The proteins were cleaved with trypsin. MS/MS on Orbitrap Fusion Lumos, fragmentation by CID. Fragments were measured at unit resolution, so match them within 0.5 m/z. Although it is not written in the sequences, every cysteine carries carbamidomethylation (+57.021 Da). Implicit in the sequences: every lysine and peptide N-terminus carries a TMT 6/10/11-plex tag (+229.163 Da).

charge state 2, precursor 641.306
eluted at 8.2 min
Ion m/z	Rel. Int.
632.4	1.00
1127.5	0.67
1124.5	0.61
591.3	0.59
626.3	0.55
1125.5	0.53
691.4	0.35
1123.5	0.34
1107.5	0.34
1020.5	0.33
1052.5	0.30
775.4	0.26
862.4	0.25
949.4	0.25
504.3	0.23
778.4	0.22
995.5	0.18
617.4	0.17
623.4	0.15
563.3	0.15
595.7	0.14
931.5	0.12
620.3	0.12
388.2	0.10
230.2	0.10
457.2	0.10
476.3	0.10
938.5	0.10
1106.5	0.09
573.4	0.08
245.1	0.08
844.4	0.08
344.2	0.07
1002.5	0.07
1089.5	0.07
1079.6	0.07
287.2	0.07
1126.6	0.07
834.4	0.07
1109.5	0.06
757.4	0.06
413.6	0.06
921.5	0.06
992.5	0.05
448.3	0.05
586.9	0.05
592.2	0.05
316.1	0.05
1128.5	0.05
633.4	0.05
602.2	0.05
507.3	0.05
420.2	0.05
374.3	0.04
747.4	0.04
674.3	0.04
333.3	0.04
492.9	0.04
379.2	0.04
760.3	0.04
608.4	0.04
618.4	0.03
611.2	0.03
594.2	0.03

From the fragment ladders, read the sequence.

The precursor at m/z 641.306, charge 2+, has a neutral mass of 1280.597 Da.

y series, C-terminal end first, starting from the mass of water plus a proton (19.018):
y ion 333.3: +314.3 = a gap, perhaps Q + W
y ion 420.2: +86.9 = S
y ion 507.3: +87.1 = S
y ion 594.2: +86.9 = S
y ion 691.4: +97.2 = P
y ion 778.4: +87.0 = S
y ion 938.5: +160.1 = C(+57.02)
y ion 995.5: +57.0 = G
MH+ - last y ion: 286.1 = G with the terminal +229.16

From a start of one proton (1.007), the b ions read from the N-terminal end:
b1 287.2: +286.2 = G with the terminal +229.16
b2 344.2: +57.0 = G
b3 504.3: +160.1 = C(+57.02)
b4 591.3: +87.0 = S
b6 775.4: +184.1 = a gap, perhaps A + L/I, or P + S
b7 862.4: +87.0 = S
b8 949.4: +87.0 = S
b9 1020.5: +71.1 = A
b10 1107.5: +87.0 = S
The last b ion falls 156.1 short of MH+ minus water, which corresponds to R

It matches GGCSPSSSASR, which is 1280.598 Da by calculation.

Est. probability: 99%
Annotation: 333.3 is y3; 420.2 is y4; 507.3 is y5; 594.2 is y6; 691.4 is y7; 778.4 is y8; 938.5 is y9; 995.5 is y10; 287.2 is b1; 344.2 is b2; 504.3 is b3; 591.3 is b4; 775.4 is b6; 862.4 is b7; 949.4 is b8; 1020.5 is b9; 1107.5 is b10; 674.3 is y7-NH3; 760.3 is y8-H2O; 573.4 is b4-H2O; 757.4 is b6-H2O; 844.4 is b7-H2O; 931.5 is b8-H2O; 1002.5 is b9-H2O; 1089.5 is b10-H2O; 476.3 is a3; 563.3 is a4; 747.4 is a6; 834.4 is a7; 992.5 is a9; 1079.6 is a10; 632.4 is p-H2O(2+); 592.2 is b4 13C